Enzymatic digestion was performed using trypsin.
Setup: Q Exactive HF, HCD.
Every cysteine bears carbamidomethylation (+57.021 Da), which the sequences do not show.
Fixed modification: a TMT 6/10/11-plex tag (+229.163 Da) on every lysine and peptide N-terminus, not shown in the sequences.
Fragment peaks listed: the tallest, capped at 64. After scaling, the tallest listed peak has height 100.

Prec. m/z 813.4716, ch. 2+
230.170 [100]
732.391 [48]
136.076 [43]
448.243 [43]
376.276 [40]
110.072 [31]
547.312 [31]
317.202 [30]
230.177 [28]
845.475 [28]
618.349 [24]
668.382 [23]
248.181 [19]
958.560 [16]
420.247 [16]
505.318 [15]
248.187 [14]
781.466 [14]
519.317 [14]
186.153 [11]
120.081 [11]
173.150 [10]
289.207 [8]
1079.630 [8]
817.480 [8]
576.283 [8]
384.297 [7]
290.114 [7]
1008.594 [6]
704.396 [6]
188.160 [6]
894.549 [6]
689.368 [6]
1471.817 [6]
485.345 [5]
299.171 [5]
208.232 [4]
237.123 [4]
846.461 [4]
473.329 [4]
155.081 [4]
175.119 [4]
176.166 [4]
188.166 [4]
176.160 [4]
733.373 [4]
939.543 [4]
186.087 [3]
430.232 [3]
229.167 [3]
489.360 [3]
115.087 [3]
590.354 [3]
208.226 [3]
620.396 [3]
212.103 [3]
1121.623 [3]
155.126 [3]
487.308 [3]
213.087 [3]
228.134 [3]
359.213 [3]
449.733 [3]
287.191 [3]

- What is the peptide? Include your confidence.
  SMVANLLYEK (99%)

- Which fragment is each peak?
  y1 at 376.28, y2 at 505.32, y3 at 668.38, y4 at 781.47, y5 at 894.55, y6 at 1008.59, y7 at 1079.63, b1 at 317.20, b2 at 448.24, b3 at 547.31, b4 at 618.35, b5 at 732.39, b6 at 845.48, b7 at 958.56, b8 at 1121.62, y2-H2O at 487.31, b2-H2O at 430.23, a1 at 289.21, a2 at 420.25, a3 at 519.32, a4 at 590.35, a5 at 704.40, a6 at 817.48, int AN at 186.09, int NL at 228.13, int ANL at 299.17, immonium Y at 136.08, tag ion at 230.17

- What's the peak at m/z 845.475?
  The signal at m/z 845.475 is annotated b6: the first 6 residues (SMVANL), charge 1+.

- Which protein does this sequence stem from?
  Proteasome subunit beta type-3 (PSMB3, P49720), residues 89 to 98.

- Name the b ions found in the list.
  b1, b2, b3, b4, b5, b6, b7 and b8.